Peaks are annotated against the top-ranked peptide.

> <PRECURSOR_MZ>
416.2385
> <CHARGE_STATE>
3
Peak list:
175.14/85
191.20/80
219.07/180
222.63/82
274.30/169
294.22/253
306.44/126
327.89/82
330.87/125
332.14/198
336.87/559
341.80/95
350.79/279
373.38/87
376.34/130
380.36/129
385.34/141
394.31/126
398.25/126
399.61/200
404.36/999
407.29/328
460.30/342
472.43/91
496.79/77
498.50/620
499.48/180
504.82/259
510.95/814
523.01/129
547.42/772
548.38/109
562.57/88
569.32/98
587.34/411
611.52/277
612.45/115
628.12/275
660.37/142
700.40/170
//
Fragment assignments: 547.42 [y5], 587.34 [b5], 460.30 [y4], 350.79 [b6++], 294.22 [b5++], 700.40 [b6], 274.30 [y5++], 660.37 [y6], 385.34 [b7-H2O++], 523.01 [y9++], 394.31 [b7++], 330.87 [y6++], 548.38 [y5 isotope], 569.32 [b5-H2O], 341.80 [b6-H2O++], 373.38 [y3], 175.14 [a2]
Likeliest peptide: SDRIDISSLLK [very strong, 99%]
Modified residues: none
Formula: C53H95N15O19
Calculated mass: 1245.6929 Da
Error: +0.6 ppm
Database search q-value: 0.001
Neutral mass: 1245.694 Da
Order not shown by the fragments: S1-D2, R3-D5, L9-K11

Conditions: Species in the dataset: Bathymodiolus thermophilus and Bathymodiolus azoricus. Sample conditions: material: gill tissue. Protease for the digest: trypsin. Fragment tolerance: 0.5 m/z.